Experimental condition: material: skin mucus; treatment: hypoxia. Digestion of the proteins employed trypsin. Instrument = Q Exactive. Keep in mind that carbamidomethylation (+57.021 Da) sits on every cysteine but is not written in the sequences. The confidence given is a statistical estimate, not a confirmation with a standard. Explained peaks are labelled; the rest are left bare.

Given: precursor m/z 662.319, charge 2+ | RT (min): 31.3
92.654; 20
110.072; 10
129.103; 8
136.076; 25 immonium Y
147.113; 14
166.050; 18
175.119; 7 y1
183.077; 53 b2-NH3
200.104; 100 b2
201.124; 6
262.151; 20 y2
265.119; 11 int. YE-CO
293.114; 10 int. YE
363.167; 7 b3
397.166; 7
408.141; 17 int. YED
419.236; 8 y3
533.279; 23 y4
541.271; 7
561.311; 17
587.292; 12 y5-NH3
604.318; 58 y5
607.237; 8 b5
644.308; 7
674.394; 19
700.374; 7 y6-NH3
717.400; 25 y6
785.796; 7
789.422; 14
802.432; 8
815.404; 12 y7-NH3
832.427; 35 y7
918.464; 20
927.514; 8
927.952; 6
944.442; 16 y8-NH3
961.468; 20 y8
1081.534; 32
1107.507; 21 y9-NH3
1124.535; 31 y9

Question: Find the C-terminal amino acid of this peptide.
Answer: Residue: arginine (R).

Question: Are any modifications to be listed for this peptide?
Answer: Yes, it carries citrullination on R9.

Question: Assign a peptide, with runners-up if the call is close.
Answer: AQYEDIANR[+0.9840]SR 90%

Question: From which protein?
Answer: Keratin, type II cytoskeletal 8-like (LOC115583920, A0A671XHD7), residues 334 to 344; number of other genes with the same peptide: 4.

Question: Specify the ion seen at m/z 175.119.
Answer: The identity of the m/z 175.119 peak is y1: the last residue (R), charge 1+.

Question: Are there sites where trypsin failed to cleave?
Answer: The peptide contains none.

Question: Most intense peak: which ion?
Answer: The peak at m/z 200.104 belongs to b2, i.e. the first 2 residues (AQ), charge 1+.